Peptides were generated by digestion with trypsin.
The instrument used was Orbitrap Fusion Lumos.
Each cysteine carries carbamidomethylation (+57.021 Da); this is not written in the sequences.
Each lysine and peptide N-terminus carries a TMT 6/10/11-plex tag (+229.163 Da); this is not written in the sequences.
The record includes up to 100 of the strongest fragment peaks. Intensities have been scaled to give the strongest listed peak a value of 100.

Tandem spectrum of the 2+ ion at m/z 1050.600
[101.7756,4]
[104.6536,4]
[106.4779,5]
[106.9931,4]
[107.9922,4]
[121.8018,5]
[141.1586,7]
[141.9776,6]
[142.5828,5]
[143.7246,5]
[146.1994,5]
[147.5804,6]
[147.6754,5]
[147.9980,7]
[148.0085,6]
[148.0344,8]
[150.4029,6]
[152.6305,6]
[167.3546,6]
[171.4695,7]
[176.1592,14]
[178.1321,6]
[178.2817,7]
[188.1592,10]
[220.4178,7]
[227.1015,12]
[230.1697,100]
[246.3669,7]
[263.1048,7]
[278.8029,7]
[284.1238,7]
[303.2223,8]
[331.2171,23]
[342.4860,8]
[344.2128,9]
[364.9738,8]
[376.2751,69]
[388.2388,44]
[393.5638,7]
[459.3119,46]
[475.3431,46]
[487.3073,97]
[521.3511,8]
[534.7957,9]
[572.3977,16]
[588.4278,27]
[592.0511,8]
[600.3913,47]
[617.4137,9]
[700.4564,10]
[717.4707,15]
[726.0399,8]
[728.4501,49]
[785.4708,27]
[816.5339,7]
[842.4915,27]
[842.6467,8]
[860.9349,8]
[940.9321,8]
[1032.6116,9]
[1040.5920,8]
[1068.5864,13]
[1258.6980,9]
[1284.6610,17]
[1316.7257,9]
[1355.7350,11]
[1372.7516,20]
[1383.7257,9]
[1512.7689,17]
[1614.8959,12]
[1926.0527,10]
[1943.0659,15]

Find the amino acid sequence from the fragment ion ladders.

Since the precursor at m/z 1050.600 has charge 2+, its neutral mass is 2099.185 Da.

y-ion series, C-terminus onward, starting at 19.018 (water plus a proton):
y1 376.2751: +357.2573 = K(+229.16)
y2 475.3431: +99.0680 = V
y3 588.4278: +113.0847 = L/I
y4 717.4707: +129.0429 = E
y5 816.5339: +99.0632 = V
y7 1032.6116: +216.0777 = maybe D + T, or E + S; order not shown
y9 1258.6980: +226.0864 = maybe E + P; order not shown
y 1372.7516: +114.0536 = maybe N, or G + G
Gap between the last y ion and the whole peptide (MH+): 727.44 = a gap that this step does not resolve

b fragments, read from the N-terminus, starting with one proton (1.007):
b1 331.2171: +330.2098 = T with the terminal +229.16
b2 388.2388: +57.0217 = G
b3 487.3073: +99.0685 = V
b4 600.3913: +113.0840 = L/I
b5 728.4501: +128.0588 = Q
b6 785.4708: +57.0207 = G
b7 842.4915: +57.0207 = G
b9 1068.5864: +226.0949 = maybe E + P; order not shown
b11 1284.6610: +216.0746 = maybe D + T, or E + S; order not shown
b12 1383.7257: +99.0647 = V
b13 1512.7689: +129.0432 = E
Subtracting water and the last b ion from MH+: 569.41 = a gap that this step does not resolve

What the steps support is TGVLQGG{226.0949}{216.0746}VELVK; they leave the rest open. Read L as L or I.

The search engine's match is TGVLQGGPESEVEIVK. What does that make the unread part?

- PE: calculated 226.095, observed 226.0949
- SE: calculated 216.075, observed 216.0746
Total: 2099.188 Da calculated, 2099.185 Da from the precursor.

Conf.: confident
Marked peaks: int PE 227.1015, cleaved tag 230.1697, int GPE 284.1238, a1 303.2223, b1 331.2171, y1 376.2751, b2 388.2388, a3 459.3119, y2 475.3431, b3 487.3073, a4 572.3977, y3 588.4278, b4 600.3913, a5 700.4564, y4 717.4707, b5 728.4501, b6 785.4708, y5 816.5339, b7 842.4915, y7 1032.6116, a9 1040.5920, b9 1068.5864, y9 1258.6980, b11 1284.6610, y11-NH3 1355.7350, y11 1372.7516, b12 1383.7257, b13 1512.7689